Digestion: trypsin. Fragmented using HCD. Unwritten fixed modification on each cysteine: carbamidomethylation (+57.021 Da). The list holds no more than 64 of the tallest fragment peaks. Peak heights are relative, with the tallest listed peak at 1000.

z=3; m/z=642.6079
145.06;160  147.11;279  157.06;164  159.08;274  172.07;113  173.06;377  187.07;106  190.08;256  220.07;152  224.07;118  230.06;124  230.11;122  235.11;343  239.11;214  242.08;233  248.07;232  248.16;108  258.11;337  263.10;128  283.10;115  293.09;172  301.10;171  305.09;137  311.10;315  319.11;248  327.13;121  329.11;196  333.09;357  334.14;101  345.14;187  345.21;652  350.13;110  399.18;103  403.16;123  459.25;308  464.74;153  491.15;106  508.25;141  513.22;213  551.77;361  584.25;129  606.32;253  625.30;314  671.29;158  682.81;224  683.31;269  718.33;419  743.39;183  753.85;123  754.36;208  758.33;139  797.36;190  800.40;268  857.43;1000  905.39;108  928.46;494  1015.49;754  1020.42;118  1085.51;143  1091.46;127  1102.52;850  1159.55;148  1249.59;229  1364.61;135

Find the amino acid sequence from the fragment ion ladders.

Precursor at m/z 642.6079 and 3+, hence neutral mass 1924.802 Da.

y ions in order from the C-terminus, measured from water plus a proton (19.018):
y1 147.11: +128.09 = K
y2 248.16: +101.05 = T
y3 345.21: +97.05 = P
y4 459.25: +114.04 = N
y5 606.32: +147.07 = F
y6 743.39: +137.07 = H
y7 800.40: +57.01 = G
y8 857.43: +57.03 = G
y9 928.46: +71.03 = A
y10 1015.49: +87.03 = S
y11 1102.52: +87.03 = S
y12 1249.59: +147.07 = F
y13 1364.61: +115.02 = D
Subtracting the last y ion from MH+: 561.20 = a gap, not read here

b series read N-terminus first; origin at a proton (1.007):
b2 173.06: +172.05 = a mass that would fit D + G
b3 333.09: +160.03 = C(+57.02)
b5 491.15: +158.06 = a mass that would fit A + S, or G + T

Across the two ladders, b 491.15 to the complement of y 1364.61: 71.06 = A

The steps fix (172.05 Da)C(158.06 Da)ADFSSAGGHFNPTK, where a mass stands for residues that they leave open.

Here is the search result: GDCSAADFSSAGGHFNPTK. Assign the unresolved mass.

172.05 Da is GD, whose residues add up to 172.048.
158.06 Da is SA, whose residues add up to 158.069.
Calculated mass 1924.801 Da; observed 1924.802 Da.

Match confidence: very high
Peak assignments: y8 857.43, y11 1102.52, y10 1015.49, y3 345.21, y9 928.46, y14++ 718.33, b2 173.06, y11++ 551.77, b3 333.09, int(FS) 235.11, int(AAD) 258.11, y12++ 625.30, y4 459.25, y1 147.11, int(SA) 159.08, y13++ 13C 683.31, y7 800.40, y5 606.32, int(CSA) 319.11, int(CS) 248.07, y12 1249.59, y13++ 682.81, y16++ 797.36, int(SAAD) 345.14, y6 743.39, int(CSA-H2O) 301.10, a2 145.06, y9++ 464.74, int(CS-CO) 220.07, y10++ 508.25, a3 305.09, y13 1364.61, int(DF) 263.10, int(CS-H2O) 230.06, y15++ 753.85, int(SAA) 230.11, int(DFS) 350.13, y2 248.16, int(AD) 187.07, b5 491.15, int(HFN) 399.18, int(ADF) 334.14